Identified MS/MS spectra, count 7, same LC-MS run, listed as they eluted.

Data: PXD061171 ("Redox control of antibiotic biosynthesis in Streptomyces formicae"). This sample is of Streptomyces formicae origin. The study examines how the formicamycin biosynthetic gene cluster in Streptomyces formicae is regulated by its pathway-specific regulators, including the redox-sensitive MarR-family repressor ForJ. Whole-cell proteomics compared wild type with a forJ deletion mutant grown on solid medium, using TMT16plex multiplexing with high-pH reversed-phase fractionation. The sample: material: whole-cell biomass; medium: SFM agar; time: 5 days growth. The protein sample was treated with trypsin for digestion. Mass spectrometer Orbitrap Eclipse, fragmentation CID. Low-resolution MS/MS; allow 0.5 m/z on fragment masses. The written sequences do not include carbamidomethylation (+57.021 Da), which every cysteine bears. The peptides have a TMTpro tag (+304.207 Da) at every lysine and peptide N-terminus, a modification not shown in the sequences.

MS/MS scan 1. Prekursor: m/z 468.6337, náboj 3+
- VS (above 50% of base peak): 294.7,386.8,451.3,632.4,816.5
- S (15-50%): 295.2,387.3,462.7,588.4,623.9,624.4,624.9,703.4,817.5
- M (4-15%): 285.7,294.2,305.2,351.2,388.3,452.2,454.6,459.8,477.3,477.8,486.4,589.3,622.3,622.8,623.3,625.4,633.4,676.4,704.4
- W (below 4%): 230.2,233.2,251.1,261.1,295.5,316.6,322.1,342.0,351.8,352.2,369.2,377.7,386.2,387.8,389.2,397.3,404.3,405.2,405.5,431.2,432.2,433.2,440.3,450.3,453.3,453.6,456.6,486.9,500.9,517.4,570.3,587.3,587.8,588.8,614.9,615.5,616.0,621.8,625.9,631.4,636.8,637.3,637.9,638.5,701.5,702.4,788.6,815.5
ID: VLDALHK
Match confidence: 99%
Labelled peaks:
294.7 → y2^2+
386.8 → y4^2+
451.3 → y1
816.5 → b5
632.4 → b3
703.4 → b4
588.4 → y2
817.5 → b5 M+1
462.7 → precursor-H2O^3+
477.3 → b6^2+
452.2 → y1 M+1
633.4 → b3 M+1
351.2 → y3^2+
704.4 → b4 M+1
404.3 → b1

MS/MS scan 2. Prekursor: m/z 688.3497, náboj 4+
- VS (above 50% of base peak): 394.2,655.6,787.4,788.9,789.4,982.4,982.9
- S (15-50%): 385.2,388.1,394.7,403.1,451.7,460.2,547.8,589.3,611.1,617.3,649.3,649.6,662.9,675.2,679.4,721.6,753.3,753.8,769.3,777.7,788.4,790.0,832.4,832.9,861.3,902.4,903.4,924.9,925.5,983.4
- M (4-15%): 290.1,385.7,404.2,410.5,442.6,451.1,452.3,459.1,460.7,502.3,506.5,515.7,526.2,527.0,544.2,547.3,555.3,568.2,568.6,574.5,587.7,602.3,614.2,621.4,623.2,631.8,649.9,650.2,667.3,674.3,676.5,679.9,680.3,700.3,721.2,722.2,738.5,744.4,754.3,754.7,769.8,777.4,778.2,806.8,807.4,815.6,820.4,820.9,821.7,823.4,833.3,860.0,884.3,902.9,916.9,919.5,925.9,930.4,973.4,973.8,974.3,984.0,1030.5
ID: AVMDVVYNHTAASGQDPTSVLDR
Match confidence: 99%
Labelled peaks:
982.9 → b16^2+
787.4 → y7
394.2 → y7^2+
788.9 → b12^2+
832.4 → b13^2+
925.5 → b15^2+
788.4 → y7 M+1
902.4 → y8
861.3 → b14^2+
753.3 → b11^2+
589.3 → y5
403.1 → y3
820.4 → b5
721.2 → b4
778.2 → y15^2+
502.3 → y4
587.7 → y11^2+
919.5 → b6
1030.5 → y9
290.1 → y2
404.2 → y3 M+1

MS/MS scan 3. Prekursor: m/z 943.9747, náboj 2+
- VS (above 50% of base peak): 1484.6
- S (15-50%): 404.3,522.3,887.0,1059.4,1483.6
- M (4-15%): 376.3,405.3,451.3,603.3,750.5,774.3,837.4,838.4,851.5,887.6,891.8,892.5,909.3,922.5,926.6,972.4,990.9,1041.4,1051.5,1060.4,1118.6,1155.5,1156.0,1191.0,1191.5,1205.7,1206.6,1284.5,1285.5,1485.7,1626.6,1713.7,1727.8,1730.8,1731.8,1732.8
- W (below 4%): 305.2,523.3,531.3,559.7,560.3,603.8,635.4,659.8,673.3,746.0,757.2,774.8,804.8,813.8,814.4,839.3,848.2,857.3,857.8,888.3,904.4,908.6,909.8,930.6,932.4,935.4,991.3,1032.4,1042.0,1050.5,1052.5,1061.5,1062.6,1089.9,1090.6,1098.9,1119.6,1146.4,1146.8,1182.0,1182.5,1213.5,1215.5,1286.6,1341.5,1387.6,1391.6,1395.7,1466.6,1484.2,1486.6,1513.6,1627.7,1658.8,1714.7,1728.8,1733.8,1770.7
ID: VPTAYVDCALTGCR
Match confidence: 90%
Labelled peaks:
404.3 → b1
1483.6 → y13
837.4 → y7
1051.5 → y9
838.4 → y7 M+1
376.3 → a1
405.3 → b1 M+1
1050.5 → b7
1466.6 → y13-NH3
1052.5 → y9 M+1

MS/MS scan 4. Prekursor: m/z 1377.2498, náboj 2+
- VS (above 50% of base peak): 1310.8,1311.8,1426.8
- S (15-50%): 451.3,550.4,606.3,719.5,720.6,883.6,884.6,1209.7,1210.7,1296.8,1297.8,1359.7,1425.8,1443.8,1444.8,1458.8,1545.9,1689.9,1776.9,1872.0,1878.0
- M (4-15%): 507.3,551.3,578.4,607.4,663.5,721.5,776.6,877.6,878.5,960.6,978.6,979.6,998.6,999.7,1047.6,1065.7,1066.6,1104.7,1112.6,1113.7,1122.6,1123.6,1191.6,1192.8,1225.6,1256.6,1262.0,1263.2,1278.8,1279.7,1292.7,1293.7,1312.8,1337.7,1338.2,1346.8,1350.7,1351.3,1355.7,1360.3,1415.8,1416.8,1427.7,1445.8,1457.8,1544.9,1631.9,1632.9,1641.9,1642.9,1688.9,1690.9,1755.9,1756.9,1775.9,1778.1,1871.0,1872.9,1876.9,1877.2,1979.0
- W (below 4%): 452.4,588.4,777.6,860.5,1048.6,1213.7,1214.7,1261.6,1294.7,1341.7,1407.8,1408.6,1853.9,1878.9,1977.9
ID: TTVLGTTSGSSFPTNDYGIVK
Match confidence: 99%
Labelled peaks:
1310.8 → y9
1311.8 → y9 M+1
1425.8 → b12-H2O
883.6 → y5
1443.8 → b12
719.5 → b4
720.6 → y4
550.4 → y2
451.3 → y1
606.3 → b3
884.6 → y5 M+1
1209.7 → b10
1210.7 → b10 M+1
1297.8 → b11 M+1
1296.8 → b11
1457.8 → y10
1871.0 → b16
1278.8 → b11-H2O
1279.7 → b11-H2O M+1
1544.9 → y11
877.6 → b6
998.6 → y6
1688.9 → y13
978.6 → b7
1632.9 → y12 M+1
1775.9 → y14
1065.7 → b8
1631.9 → y12
507.3 → b2
1293.7 → y9-NH3
607.4 → b3 M+1
1122.6 → b9
960.6 → b7-H2O
776.6 → b5
1755.9 → b15
878.5 → b6 M+1
1112.6 → y7
1047.6 → b8-H2O
721.5 → y4 M+1
999.7 → y6 M+1
1415.8 → a12
1104.7 → b9-H2O
1123.6 → b9 M+1
979.6 → b7 M+1
1066.6 → b8 M+1
551.3 → y2 M+1
1191.6 → b10-H2O
1641.9 → b14
663.5 → y3
1292.7 → y9-H2O
1192.8 → b10-H2O M+1
578.4 → a3
777.6 → b5 M+1
452.4 → y1 M+1
1294.7 → y9-NH3 M+1
588.4 → b3-H2O
1213.7 → y8
1853.9 → b16-NH3

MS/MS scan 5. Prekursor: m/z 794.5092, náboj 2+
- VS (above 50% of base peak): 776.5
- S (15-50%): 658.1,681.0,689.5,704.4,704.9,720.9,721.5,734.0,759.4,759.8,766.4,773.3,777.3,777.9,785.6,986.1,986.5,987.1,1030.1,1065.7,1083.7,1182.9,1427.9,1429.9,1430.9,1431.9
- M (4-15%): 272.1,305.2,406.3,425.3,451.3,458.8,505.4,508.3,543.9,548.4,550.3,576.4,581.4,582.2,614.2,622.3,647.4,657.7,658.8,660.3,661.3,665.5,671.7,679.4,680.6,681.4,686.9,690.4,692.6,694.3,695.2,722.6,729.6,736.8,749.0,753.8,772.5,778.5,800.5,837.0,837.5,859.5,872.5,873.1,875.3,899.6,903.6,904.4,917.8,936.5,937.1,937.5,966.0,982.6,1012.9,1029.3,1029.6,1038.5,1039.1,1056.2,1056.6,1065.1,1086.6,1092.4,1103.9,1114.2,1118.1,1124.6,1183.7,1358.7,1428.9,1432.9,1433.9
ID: TVALVAGVALLTR
Match confidence: 90%
Labelled peaks:
785.6 → precursor-H2O^2+
1083.7 → y11
689.5 → b4
1182.9 → y12
1065.7 → y11-H2O
729.6 → y7
576.4 → b3
505.4 → b2
899.6 → y9
800.5 → y8
406.3 → b1
1012.9 → y10
859.5 → b6
1183.7 → y12 M+1
548.4 → a3
690.4 → b4 M+1
1086.6 → b9

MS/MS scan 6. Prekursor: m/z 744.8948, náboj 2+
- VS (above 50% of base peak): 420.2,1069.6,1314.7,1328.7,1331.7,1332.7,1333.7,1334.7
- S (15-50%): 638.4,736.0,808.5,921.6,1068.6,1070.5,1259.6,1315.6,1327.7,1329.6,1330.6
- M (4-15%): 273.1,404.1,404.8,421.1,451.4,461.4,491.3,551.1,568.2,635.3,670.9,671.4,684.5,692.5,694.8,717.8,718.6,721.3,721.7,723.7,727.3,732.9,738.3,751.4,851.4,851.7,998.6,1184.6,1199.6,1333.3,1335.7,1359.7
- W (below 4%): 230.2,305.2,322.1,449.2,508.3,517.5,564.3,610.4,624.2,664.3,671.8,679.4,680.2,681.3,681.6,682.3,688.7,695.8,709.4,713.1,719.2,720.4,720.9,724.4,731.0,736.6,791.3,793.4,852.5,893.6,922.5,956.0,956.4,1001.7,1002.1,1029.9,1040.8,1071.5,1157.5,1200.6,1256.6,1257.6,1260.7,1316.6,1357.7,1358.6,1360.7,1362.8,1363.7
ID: DAFLGLFMDR
Match confidence: 99%
Labelled peaks:
1069.6 → y9
1314.7 → b9
420.2 → b1
921.6 → b6
1068.6 → b7
736.0 → precursor-H2O^2+
638.4 → b3
1315.6 → b9 M+1
808.5 → b5
1070.5 → y9 M+1
738.3 → y6
998.6 → y8
1199.6 → b8
491.3 → b2
751.4 → b4
851.4 → y7
568.2 → y4
721.3 → y6-NH3
664.3 → y5-NH3
681.3 → y5
610.4 → a3
922.5 → b6 M+1
893.6 → a6
720.4 → y6-H2O
1200.6 → b8 M+1

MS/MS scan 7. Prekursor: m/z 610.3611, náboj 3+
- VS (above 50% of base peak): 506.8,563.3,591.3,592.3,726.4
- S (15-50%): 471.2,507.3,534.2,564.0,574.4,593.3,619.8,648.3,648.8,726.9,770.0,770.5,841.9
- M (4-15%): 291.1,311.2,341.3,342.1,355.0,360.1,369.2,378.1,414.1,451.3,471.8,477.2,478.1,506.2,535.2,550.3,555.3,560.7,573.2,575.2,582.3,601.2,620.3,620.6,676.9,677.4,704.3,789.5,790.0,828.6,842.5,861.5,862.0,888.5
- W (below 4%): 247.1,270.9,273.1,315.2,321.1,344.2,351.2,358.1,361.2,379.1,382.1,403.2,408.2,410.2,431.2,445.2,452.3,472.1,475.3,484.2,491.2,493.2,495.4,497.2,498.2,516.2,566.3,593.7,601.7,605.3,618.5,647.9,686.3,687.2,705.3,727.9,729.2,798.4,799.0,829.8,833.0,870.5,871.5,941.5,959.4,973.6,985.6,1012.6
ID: ELAPLLALLGGVSGSGA
Match confidence: 90%
Labelled peaks:
563.3 → b8^2+
591.3 → y8
726.4 → b12^2+
648.3 → b10^2+
841.9 → b15^2+
770.0 → b13^2+
534.2 → y7
619.8 → b9^2+
676.9 → b11^2+
378.1 → y5
477.2 → y6
789.5 → b14-H2O^2+
704.3 → y9
861.5 → b16-H2O^2+
535.2 → y7 M+1
828.6 → b5
291.1 → y4
478.1 → y6 M+1
888.5 → y11
618.5 → b3
1012.6 → b7
705.3 → y9 M+1
379.1 → y5 M+1
941.5 → b6